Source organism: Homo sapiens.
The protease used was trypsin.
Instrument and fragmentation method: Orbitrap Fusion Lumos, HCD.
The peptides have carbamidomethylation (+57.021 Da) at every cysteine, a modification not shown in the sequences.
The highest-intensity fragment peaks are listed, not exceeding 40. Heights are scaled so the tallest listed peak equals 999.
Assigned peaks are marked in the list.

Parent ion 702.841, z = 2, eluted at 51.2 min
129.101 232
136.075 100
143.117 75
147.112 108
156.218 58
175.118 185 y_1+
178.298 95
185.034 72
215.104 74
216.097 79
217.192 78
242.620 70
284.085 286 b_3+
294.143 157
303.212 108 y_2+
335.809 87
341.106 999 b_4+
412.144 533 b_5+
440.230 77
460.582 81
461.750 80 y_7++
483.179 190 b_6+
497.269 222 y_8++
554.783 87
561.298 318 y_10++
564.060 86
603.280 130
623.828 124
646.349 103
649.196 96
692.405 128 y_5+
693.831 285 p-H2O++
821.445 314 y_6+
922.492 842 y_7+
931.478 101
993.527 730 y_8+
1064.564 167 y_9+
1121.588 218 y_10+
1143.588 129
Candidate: DN[Ammonia-loss]AGAATEEFIKR 0.70
Observed mass: 1403.667 Da